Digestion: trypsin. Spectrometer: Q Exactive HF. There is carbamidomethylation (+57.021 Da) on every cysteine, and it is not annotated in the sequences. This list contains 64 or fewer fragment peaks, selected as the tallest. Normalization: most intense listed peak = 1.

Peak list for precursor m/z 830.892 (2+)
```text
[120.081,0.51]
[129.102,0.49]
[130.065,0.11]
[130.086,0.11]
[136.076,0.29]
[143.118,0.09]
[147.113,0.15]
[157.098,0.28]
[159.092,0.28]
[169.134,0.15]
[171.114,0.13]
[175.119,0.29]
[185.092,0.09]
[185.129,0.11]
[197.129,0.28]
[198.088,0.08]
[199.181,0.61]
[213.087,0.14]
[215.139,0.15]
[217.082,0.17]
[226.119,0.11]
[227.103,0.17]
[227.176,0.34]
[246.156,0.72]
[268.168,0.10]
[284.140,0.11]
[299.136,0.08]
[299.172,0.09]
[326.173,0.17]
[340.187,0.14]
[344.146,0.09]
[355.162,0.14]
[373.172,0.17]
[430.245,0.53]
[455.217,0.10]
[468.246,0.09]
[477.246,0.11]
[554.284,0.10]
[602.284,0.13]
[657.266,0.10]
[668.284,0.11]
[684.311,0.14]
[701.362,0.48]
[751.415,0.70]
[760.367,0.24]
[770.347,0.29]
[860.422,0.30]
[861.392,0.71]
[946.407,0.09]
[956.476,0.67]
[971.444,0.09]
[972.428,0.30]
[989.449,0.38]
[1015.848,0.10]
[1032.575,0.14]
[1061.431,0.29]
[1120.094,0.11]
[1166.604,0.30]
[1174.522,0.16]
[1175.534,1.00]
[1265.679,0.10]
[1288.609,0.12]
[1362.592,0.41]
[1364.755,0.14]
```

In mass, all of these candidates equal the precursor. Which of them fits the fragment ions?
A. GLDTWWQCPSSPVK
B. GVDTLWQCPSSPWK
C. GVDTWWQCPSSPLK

Answer: B, GVDTLWQCPSSPWK.

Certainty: firm
Assignments: 1175.53 = y9; 861.39 = y7; 430.25 = y3; 129.10 = a2; 701.36 = y6; 989.45 = y8; 972.43 = y8-17; 157.10 = b2; 159.09 = W immonium; 373.17 = b4; 147.11 = y1; 355.16 = b4-18; 1288.61 = y10; 130.09 = y1-17; 971.44 = y8-18; 468.25 = b5-18